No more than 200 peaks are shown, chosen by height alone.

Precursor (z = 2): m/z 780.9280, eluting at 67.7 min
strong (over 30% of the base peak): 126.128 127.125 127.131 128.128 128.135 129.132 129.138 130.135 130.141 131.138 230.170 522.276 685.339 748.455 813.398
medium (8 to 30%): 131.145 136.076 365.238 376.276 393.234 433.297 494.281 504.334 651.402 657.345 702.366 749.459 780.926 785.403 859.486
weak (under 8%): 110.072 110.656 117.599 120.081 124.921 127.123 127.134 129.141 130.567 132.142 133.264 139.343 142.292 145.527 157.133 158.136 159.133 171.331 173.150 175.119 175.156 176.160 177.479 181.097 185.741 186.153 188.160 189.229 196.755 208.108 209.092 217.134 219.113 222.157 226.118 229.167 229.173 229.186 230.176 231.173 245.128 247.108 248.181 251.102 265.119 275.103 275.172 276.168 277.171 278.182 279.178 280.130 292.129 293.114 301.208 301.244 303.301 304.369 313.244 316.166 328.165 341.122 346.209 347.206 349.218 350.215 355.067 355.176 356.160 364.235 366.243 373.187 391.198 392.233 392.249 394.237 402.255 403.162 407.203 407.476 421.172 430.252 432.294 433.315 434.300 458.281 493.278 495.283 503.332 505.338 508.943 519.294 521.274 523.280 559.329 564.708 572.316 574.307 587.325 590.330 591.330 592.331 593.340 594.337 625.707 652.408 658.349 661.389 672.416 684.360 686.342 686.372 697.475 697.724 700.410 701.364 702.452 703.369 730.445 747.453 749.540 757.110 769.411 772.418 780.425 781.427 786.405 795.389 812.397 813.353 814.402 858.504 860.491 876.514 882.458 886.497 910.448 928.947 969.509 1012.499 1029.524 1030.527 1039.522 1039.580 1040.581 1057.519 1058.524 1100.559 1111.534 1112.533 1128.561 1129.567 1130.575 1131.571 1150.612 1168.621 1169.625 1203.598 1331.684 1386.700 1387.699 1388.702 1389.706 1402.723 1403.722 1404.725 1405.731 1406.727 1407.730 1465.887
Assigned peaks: [(120.08, "imm(F)"), (126.13, "tag reporter"), (127.12, "tag reporter"), (127.13, "tag reporter"), (127.13, "tag reporter"), (127.13, "tag reporter"), (128.13, "tag reporter"), (128.14, "tag reporter"), (129.13, "tag reporter"), (129.14, "tag reporter"), (129.14, "tag reporter"), (130.14, "tag reporter"), (130.14, "tag reporter"), (131.14, "tag reporter"), (131.15, "tag reporter"), (132.14, "tag reporter+i"), (136.08, "imm(Y)"), (217.13, "int. PF-CO"), (219.11, "int. FA"), (226.12, "int. QP"), (230.17, "whole tag"), (231.17, "whole tag+i"), (245.13, "int. PF"), (265.12, "int. EY-CO"), (275.10, "int. EY-H2O"), (292.13, "int. YQ"), (293.11, "int. EY"), (316.17, "int. PFA"), (365.24, "a1"), (366.24, "a1+i"), (373.19, "int. QPF"), (376.28, "y1"), (393.23, "b1"), (394.24, "b1+i"), (403.16, "int. EYQ-H2O"), (421.17, "int. EYQ"), (430.25, "y6-NH3^2"), (433.30, "y2"), (434.30, "y2+i"), (494.28, "a2"), (495.28, "a2+i"), (504.33, "y3"), (505.34, "y3+i"), (522.28, "b2"), (523.28, "b2+i"), (651.40, "y4"), (652.41, "y4+i"), (657.35, "a3"), (658.35, "a3+i"), (685.34, "b3"), (686.34, "b3+i"), (748.46, "y5"), (749.46, "y5+i"), (772.42, "p-NH3^2"), (780.93, "p^2"), (781.43, "p^2+i"), (785.40, "a4"), (786.41, "a4+i"), (795.39, "b4-H2O"), (813.40, "b4"), (814.40, "b4+i"), (859.49, "y6-NH3"), (860.49, "y6-NH3+i"), (876.51, "y6"), (882.46, "a5"), (910.45, "b5"), (1029.52, "a6"), (1030.53, "a6+i"), (1039.58, "y7"), (1040.58, "y7+i"), (1057.52, "b6"), (1058.52, "b6+i"), (1100.56, "a7"), (1111.53, "b7-NH3"), (1112.53, "b7-NH3+i"), (1128.56, "b7"), (1129.57, "b7+i"), (1150.61, "y8-H2O"), (1168.62, "y8"), (1169.63, "y8+i")]
Match: [+229.1629]-YEYQPFAGK[+229.1629] (99%)
Matched intensity: 86%; Cleavages seen: 8 of 8; Taxon: Homo sapiens; Measured neutral mass: 1559.841 Da; Residues whose order the peaks leave open: none

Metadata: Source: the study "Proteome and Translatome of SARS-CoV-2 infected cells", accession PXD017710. Sample source (organism): Homo sapiens. Sample details: run type: fraction series; material: cells; fraction: 4. Cleavage enzyme: trypsin. The spectra come from Q Exactive HF, and fragmentation was by HCD.